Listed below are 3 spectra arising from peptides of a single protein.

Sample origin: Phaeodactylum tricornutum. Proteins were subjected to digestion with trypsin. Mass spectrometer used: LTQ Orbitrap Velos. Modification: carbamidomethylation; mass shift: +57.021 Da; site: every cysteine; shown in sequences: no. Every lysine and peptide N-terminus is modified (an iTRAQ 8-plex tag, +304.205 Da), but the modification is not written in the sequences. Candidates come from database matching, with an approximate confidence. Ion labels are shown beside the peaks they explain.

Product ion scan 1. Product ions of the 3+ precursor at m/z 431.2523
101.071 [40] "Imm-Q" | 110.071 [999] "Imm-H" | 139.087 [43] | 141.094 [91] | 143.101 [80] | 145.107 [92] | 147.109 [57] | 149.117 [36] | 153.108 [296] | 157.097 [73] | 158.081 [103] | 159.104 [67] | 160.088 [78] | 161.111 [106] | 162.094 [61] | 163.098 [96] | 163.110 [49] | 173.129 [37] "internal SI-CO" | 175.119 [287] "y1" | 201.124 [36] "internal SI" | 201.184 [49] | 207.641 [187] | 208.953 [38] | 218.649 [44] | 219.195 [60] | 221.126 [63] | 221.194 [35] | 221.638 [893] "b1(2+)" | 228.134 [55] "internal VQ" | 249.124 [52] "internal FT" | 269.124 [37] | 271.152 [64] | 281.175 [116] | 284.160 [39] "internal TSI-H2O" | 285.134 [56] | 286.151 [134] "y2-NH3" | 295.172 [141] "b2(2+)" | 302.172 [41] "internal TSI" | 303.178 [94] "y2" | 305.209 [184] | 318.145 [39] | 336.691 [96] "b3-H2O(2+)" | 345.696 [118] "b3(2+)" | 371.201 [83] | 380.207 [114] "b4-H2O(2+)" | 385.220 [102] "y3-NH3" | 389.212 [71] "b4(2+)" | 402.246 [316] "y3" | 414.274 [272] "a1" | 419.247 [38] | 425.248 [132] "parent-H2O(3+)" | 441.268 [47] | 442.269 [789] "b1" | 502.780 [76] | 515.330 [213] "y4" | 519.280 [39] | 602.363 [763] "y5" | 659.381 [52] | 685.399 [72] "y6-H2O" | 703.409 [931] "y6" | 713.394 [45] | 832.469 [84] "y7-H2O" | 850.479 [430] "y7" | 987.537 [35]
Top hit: HFTSIVQR [99%]

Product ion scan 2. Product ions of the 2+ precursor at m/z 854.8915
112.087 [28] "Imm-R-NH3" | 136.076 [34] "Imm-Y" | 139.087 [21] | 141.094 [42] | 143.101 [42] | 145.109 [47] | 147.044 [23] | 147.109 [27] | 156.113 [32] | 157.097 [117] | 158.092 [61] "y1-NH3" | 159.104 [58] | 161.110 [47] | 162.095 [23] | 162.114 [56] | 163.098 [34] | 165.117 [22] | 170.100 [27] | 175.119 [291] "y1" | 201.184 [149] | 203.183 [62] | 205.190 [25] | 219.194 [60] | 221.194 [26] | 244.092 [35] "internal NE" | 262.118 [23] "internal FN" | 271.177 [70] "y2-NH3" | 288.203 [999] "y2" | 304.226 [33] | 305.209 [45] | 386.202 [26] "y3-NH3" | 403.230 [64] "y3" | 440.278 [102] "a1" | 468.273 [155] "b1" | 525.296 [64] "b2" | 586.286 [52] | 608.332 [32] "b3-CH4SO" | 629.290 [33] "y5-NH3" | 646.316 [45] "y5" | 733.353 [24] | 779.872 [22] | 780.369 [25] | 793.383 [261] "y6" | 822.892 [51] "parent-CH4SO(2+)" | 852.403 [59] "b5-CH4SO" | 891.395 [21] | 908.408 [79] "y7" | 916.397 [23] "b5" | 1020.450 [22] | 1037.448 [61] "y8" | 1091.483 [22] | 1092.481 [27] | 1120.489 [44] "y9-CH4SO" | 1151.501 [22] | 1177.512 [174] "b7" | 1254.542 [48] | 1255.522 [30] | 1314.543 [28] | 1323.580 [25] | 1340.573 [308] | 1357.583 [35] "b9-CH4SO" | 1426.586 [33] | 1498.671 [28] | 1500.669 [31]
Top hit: YGM[Oxidation]EDFNEDLR [99%]

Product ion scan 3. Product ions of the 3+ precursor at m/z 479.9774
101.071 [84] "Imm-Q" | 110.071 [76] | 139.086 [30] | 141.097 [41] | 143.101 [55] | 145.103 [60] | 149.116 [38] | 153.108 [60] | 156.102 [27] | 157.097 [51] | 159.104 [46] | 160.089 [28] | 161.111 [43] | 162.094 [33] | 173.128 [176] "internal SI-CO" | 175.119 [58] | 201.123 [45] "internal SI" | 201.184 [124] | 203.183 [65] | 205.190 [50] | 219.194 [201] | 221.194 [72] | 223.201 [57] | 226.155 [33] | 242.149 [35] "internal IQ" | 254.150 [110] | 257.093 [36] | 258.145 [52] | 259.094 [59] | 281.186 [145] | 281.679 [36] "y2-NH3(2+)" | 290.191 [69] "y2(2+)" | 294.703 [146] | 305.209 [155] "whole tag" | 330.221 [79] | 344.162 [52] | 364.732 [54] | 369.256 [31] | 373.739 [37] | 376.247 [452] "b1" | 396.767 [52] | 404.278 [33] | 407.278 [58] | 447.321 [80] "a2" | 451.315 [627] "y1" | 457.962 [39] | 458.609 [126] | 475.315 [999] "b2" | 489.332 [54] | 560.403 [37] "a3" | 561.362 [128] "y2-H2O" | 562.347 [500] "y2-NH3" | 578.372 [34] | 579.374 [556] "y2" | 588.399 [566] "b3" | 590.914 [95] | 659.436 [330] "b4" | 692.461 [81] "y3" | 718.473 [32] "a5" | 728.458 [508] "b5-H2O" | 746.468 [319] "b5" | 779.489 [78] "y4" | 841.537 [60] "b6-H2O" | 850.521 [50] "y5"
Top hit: AVLASIQK [99%]

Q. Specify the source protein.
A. Dynein heavy chain, cytoplasmic (DHC1, B7GDZ2).